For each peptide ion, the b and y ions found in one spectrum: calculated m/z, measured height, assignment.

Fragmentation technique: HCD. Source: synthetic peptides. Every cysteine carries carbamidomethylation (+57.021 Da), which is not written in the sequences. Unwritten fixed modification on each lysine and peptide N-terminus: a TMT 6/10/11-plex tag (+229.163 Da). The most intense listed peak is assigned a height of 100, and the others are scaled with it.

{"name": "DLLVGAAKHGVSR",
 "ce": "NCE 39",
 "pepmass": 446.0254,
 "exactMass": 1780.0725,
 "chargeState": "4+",
 "masses": [798.492, 727.455, 670.434, 662.407, 613.897, 605.865, 571.365, 556.330, 555.300, 527.820, 492.301, 474.294, 458.281, 456.782, 418.241, 404.245, 371.223, 361.219, 352.215, 345.197, 328.536, 304.857, 278.154, 262.151, 175.119],
 "heights": [3, 8, 5, 1, 7, 23, 73, 93, 15, 13, 15, 1, 100, 11, 29, 2, 6, 4, 2, 51, 3, 2, 12, 3, 14],
 "annotation": ["b6", "b5", "b4", "y11++", "b8++", "y10++", "b3", "y9++", "y5", "y8++", "y7++", "b10+++", "b2", "y6++", "y4", "y10+++", "y9+++", "y3", "y8+++", "b1", "y7+++", "y6+++", "y5++", "y2", "y1"]}

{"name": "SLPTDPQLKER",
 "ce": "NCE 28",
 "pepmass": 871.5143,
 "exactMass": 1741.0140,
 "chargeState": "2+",
 "masses": [1425.826, 1312.742, 1114.642, 999.615, 784.458, 774.503, 743.414, 713.417, 661.419, 656.875, 628.387, 500.311, 430.286, 317.202, 175.119],
 "heights": [4, 22, 2, 100, 2, 2, 53, 3, 2, 5, 2, 27, 27, 27, 7],
 "annotation": ["y10", "y9", "y7", "y6", "b10++", "y4", "b5", "y10++", "y3", "y9++", "b4", "y6++", "b2", "b1", "y1"]}

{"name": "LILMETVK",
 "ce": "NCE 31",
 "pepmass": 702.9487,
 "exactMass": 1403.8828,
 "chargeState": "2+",
 "masses": [1062.643, 1029.622, 949.559, 930.553, 836.475, 829.505, 705.434, 700.463, 576.392, 569.422, 475.344, 456.338, 376.276, 343.254],
 "heights": [50, 12, 67, 20, 60, 32, 41, 31, 44, 67, 22, 90, 62, 100],
 "annotation": ["y7", "b7", "y6", "b6", "y5", "b5", "y4", "b4", "y3", "b3", "y2", "b2", "y1", "b1"]}

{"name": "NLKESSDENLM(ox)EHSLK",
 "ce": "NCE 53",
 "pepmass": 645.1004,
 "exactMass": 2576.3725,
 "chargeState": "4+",
 "masses": [738.391, 713.451, 681.369, 616.848, 608.831, 576.392, 559.335, 515.818, 489.360, 472.302, 457.297, 407.781, 376.276, 357.229, 344.213],
 "heights": [25, 7, 26, 100, 2, 62, 11, 10, 45, 23, 25, 25, 91, 6, 61],
 "annotation": ["b9++", "y4", "b8++", "b7++", "y8++", "y3", "b6++", "b5++", "y2", "b4++", "b2", "b3++", "y1", "y4++", "b1"]}

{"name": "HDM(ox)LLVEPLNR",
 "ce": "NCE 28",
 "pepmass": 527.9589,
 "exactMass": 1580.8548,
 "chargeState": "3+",
 "masses": [1083.571, 953.578, 855.460, 840.494, 742.376, 727.410, 628.341, 542.289, 499.299, 482.256, 477.768, 428.233, 402.246, 371.691, 367.229, 315.149, 289.162, 250.153, 241.632, 175.119],
 "heights": [1, 2, 11, 13, 24, 62, 39, 4, 70, 11, 6, 33, 3, 100, 3, 75, 5, 12, 8, 4],
 "annotation": ["b7", "y8", "b5", "y7", "b4", "y6", "y5", "b7++", "y4", "b2", "b6++", "b5++", "y3", "b4++", "b1", "b3++", "y2", "y4++", "b2++", "y1"]}